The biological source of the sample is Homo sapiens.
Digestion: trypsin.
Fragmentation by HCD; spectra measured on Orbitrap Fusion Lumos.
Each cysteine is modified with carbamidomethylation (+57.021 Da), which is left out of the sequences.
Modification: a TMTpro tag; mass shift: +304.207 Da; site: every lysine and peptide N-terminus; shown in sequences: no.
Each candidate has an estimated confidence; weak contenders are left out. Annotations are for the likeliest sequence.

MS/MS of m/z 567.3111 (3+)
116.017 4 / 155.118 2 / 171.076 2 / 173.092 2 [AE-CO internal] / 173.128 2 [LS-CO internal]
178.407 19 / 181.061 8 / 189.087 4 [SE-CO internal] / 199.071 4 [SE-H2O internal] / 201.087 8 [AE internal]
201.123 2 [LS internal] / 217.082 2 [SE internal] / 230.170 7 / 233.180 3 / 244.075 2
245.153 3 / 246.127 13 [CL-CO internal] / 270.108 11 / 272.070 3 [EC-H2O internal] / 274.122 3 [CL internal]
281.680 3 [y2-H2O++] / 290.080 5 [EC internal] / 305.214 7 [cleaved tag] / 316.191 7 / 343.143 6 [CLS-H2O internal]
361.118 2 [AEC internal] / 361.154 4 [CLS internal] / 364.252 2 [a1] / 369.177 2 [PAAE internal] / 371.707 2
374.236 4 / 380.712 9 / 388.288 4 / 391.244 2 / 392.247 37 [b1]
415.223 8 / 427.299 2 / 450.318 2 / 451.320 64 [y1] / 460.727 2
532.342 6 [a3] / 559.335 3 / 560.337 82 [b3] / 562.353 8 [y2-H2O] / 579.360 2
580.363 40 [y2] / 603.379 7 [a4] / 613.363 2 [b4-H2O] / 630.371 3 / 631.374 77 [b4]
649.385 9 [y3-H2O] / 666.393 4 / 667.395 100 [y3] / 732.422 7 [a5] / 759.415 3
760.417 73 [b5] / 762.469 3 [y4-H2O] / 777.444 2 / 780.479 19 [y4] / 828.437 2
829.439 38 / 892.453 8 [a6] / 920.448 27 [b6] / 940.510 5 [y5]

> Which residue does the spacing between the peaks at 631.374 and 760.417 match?
The gap comes to 129.043. The residue that fits is glutamate (E), residue mass 129.043.

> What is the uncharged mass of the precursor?
The value is 1698.911 Da, the product of (m/z − 1.00728) and 3.

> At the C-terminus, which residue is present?
Residue: lysine (K).

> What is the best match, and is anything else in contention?
SPAAECLSEK, 99%